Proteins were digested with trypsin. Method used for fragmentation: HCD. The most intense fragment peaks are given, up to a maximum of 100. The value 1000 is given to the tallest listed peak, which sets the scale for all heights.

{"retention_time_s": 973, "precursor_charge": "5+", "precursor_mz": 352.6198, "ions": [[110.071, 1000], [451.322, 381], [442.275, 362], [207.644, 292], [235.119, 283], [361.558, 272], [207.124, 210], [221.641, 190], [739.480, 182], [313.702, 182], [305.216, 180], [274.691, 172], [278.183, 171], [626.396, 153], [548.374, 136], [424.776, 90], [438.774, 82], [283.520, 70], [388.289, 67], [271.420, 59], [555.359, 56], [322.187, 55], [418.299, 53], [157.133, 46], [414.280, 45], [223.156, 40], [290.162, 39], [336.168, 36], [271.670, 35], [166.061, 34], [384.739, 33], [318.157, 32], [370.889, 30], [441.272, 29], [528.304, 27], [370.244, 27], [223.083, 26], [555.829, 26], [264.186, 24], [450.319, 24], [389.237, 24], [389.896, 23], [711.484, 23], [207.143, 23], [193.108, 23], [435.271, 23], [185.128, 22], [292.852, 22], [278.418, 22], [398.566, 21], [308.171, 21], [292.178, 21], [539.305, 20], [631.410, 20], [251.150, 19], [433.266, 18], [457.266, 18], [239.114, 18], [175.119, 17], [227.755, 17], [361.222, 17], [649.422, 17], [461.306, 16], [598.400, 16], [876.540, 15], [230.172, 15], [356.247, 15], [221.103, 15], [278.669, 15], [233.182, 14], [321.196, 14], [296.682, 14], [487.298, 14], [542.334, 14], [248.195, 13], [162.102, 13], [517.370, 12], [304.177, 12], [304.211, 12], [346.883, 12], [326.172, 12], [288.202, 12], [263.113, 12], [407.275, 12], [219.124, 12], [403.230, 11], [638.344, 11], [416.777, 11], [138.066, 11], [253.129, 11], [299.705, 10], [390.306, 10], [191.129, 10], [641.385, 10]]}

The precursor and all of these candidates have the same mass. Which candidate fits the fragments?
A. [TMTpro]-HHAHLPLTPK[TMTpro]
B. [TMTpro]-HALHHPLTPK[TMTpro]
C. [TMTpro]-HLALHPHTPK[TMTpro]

C

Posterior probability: 99%
Explained peaks: Imm-H = 110.07, int LA-CO = 157.13, int LA = 185.13, int HP-CO = 207.12, int HT-H2O = 221.10, b1++ = 221.64, int LH-CO = 223.16, int HP = 235.12, int HT = 239.11, int LH = 251.15, y2++ = 274.69, b2++ = 278.18, b5+++ = 292.85, intact tag = 305.22, b3++ = 313.70, int PHT-H2O = 318.16, int ALH = 322.19, int PHT = 336.17, b4++ = 370.24, b7+++ = 370.89, y4-H2O++ = 384.74, a1+ = 414.28, y5-H2O++ = 433.27, int LALH = 435.27, b5++ = 438.77, b1+ = 442.28, y1+ = 451.32, b6++ = 487.30, y2+ = 548.37, b2+ = 555.36, b7++ = 555.83, a3+ = 598.40, b3+ = 626.40, y3-H2O+ = 631.41, y3+ = 649.42, a4+ = 711.48, b4+ = 739.48, b5+ = 876.54